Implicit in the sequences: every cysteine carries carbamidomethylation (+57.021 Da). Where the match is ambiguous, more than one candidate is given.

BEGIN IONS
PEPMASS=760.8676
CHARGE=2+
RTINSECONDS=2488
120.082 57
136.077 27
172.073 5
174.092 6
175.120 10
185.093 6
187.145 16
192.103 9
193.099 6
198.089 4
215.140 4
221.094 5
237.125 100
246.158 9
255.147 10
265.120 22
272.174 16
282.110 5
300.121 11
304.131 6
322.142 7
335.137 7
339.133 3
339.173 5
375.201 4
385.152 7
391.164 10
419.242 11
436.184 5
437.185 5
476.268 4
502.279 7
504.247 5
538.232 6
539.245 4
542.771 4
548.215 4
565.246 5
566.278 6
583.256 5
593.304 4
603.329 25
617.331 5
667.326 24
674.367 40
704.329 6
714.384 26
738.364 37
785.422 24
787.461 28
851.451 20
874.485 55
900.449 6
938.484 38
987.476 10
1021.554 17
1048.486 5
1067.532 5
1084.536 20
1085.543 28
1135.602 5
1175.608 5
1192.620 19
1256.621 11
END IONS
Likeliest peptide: TYGNFSLATM[Oxidation]FPR
Conf.: very strong, 99%
Modifications: oxidation on M10
Matched intensity: 70%
Backbone bonds with an ion: 11 of 12
Protein's organism: Homo sapiens
Observed mass: 1519.721 Da
Order taken from the database: T1-Y2
Fragment annotation:
immonium F	120.08
immonium Y	136.08
internal-GN	172.07
y1	175.12
internal-YG-CO	193.10
internal-YG	221.09
a2	237.13
y2-NH3	255.15
b2	265.12
y2	272.17
b3-H2O	304.13
b3	322.14
internal-YGN	335.14
y3	419.24
b4	436.18
y4-CH4SO	502.28
b5-H2O	565.25
y4	566.28
b5	583.26
y5-CH4SO	603.33
y5	667.33
y6-CH4SO	674.37
y6	738.36
y7	851.45
y8-CH4SO	874.49
y8	938.48
y9-CH4SO	1021.55
y9-H2O	1067.53
y9	1085.54
y10-CH4SO	1135.60
y11-CH4SO	1192.62
y11	1256.62
Another precursor seems to contribute: LPDGSSFTNQFPSDAPLEEAR/3 at m/z 760.03, with y2 246.16, y3 375.20, y4 504.25, y5 617.33, b7 704.33, y6 714.38, y7 785.42, y8 900.45, y9 987.48, y10 1084.54

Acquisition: Sampled organism(s): Homo sapiens. Fragment ions were generated by HCD.